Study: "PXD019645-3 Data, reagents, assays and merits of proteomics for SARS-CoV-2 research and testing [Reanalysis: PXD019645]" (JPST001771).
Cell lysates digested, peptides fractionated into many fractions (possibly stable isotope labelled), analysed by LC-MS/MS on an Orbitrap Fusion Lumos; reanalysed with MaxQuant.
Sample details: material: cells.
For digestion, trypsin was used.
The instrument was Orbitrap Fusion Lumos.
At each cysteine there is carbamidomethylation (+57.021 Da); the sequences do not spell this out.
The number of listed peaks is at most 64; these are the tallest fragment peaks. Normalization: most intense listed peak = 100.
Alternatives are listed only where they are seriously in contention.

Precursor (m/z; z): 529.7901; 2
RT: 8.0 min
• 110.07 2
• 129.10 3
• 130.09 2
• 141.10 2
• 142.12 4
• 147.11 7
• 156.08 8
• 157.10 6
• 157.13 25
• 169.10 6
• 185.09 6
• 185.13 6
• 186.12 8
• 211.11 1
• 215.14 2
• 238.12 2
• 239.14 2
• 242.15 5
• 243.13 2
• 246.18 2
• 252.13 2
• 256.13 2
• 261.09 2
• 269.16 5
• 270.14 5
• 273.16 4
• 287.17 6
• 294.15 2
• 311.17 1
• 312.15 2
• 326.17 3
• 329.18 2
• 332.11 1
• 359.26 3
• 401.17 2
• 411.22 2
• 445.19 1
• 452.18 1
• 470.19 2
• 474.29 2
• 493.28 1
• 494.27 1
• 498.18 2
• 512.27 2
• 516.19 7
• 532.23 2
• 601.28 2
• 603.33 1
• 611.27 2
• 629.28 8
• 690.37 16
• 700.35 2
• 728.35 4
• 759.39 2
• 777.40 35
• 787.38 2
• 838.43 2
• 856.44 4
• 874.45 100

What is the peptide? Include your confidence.
ALPSSEDLVK
Assignment confidence: 99%

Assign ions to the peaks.
147.11 [y1]; 246.18 [y2]; 359.26 [y3]; 474.29 [y4]; 603.33 [y5]; 690.37 [y6]; 777.40 [y7]; 874.45 [y8]; 494.27 [y9²⁺]; 185.13 [b2]; 129.10 [y1-H2O]; 130.09 [y1-NH3]; 759.39 [y7-H2O]; 856.44 [y8-H2O]; 157.13 [a2]; 157.10 [internal PS-CO]; 185.09 [internal PS]; 332.11 [internal SED]; 401.17 [internal PSSE]; 445.19 [internal SEDL]; 516.19 [internal PSSED]; 629.28 [internal PSSEDL]

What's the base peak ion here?
The signal at m/z 874.45 is annotated y8: the last 8 residues (PSSEDLVK), charge 1+.